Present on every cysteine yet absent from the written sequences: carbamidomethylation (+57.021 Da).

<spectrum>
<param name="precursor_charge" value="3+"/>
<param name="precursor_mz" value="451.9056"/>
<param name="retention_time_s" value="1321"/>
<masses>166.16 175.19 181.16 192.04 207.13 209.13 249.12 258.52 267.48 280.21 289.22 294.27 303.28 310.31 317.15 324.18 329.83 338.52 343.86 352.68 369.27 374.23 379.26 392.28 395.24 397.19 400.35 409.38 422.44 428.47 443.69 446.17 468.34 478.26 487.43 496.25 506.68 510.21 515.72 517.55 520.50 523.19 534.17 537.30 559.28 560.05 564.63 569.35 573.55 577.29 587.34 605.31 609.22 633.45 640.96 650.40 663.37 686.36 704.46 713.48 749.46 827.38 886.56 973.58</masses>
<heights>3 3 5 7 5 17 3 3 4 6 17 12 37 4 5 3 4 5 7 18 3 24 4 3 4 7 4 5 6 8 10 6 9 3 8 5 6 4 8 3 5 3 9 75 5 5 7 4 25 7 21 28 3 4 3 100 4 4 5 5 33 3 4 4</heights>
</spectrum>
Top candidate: AHTASHVLYGAAR (0.99)
Modifications: none
Monoisotopic mass: 1352.6949 Da
Error: +0.0 ppm
Explained intensity: 69%
Bonds covered: 10 of 12
Neutral mass: 1352.695 Da
Residues whose order the peaks leave open: G10-A12
Fragment ions:
ion	m/z
y6+	650.40
y5+	537.30
b6++	303.28
y7+	749.46
b6+	605.31
y11++	573.55
y4+	374.23
b6-H2O+	587.34
b7++	352.68
b2+	209.13
b6-H2O++	294.27
y8++	443.69
b5+	468.34
y12+++	428.47
y9++	487.43
b7+	704.46
a2+	181.16
b8++	409.38
y9+	973.58
b3+	310.31
b7-H2O+	686.36
y8+	886.56
y1+	175.19

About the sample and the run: Cell pellet bead-beaten in RIPA buffer; proteins separated on 3-8% Tris-acetate gel, silver-stained, sliced by size range, reduced, alkylated, trypsin-digested in gel; nanoLC-MS/MS on Orbitrap Fusion Lumos. The sample: run type: fraction series; organism: Candidatus Nanohaloarchaeum antarcticus with Halorubrum lacusprofundi (enrichment co-culture); material: cells (whole cell protein extract); extract: SDS-PAGE gel slice, in-gel trypsin digest; fraction: gel slice 52-95 kDa. Proteins were digested with trypsin. Acquisition was done on Orbitrap Fusion Lumos. Fragment m/z values are accurate only to about 0.5.